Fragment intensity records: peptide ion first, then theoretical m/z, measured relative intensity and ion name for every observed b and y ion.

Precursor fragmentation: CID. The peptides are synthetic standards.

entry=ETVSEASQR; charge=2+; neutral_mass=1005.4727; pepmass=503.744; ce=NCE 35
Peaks
175.119  50 y1
231.098  40 b2
295.648  30 y5++
303.178  120 y2
330.166  50 b3
339.164  50 y6++
388.698  180 y7++
390.210  620 y3
417.198  30 b4
439.222  20 y8++
461.247  1000 y4
546.241  30 b5
590.289  210 y5
617.278  50 b6
677.321  590 y6
704.310  20 b7
776.390  170 y7
832.368  20 b8
//

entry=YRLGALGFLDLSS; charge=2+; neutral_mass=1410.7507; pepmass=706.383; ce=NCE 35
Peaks
306.166  51 y3
320.172  101 b2
366.214  13 b7++
421.193  63 y4
433.256  114 b3
439.748  38 b8++
490.277  76 b4
496.290  63 b9++
534.277  127 y5
553.803  532 b10++
561.314  266 b5
610.345  1000 b11++
624.851  291 y12++
653.861  583 b12++
674.398  583 b6
681.345  127 y6
731.420  139 b7
738.367  127 y7
851.451  177 y8
878.488  392 b8
922.488  38 y9
979.509  152 y10
991.572  468 b9
1092.594  228 y11
1106.599  418 b10
1219.683  367 b11
1248.695  13 y12
//

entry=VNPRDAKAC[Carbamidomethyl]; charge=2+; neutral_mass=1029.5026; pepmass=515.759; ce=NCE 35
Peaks
179.048  350 y1
214.119  100 b2
250.086  380 y2
311.171  40 b3
378.181  70 y3
391.219  50 b7++
409.203  1000 y7++
426.738  530 b8++
449.218  430 y4
466.224  440 y8++
467.272  100 b4
564.245  50 y5
582.299  560 b5
653.337  120 b6
720.346  30 y6
781.432  760 b7
817.398  720 y7
852.469  540 b8
931.441  20 y8
//

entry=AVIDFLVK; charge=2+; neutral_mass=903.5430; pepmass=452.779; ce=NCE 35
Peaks
147.113  10 y1
171.113  210 b2
246.181  20 y2
284.197  30 b3
367.726  60 y6++
506.334  20 y4
621.361  120 y5
659.376  20 b6
734.445  1000 y6
758.445  50 b7
//

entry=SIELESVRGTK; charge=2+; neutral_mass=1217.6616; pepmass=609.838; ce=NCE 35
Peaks
201.123  220 b2
248.160  10 y2
305.182  90 y3
324.195  30 y6++
330.166  320 b3
388.717  30 y7++
443.250  100 b4
445.259  370 y8++
461.283  170 y4
509.780  1000 y9++
536.785  20 b10++
560.352  160 y5
566.322  70 y10++
572.293  60 b5
647.383  710 y6
659.325  10 b6
758.393  100 b7
776.426  820 y7
889.510  610 y8
914.494  160 b8
971.516  40 b9
1018.553  530 y9
1072.563  190 b10
//

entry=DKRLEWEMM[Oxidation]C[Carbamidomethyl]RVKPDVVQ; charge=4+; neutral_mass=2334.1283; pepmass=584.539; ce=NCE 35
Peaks
246.145  20 y2
400.230  10 b3
414.722  10 b6++
470.782  10 y8++
479.243  30 b7++
517.900  10 b11+++
544.763  40 b8++
550.923  40 b12+++
557.293  30 y5
565.267  20 y13+++
593.621  20 b13+++
618.281  20 b9++
624.315  20 y10++
642.357  30 b5
685.388  20 y6
689.836  50 y11++
698.296  370 b10++
730.360  1000 b17+++
740.708  20 y17+++
754.357  50 y12++
825.881  70 b12++
828.436  10 b6
847.397  40 y13++
889.929  60 b13++
940.557  30 y8
957.479  20 b7
995.968  30 b15++
1046.510  10 y16++
//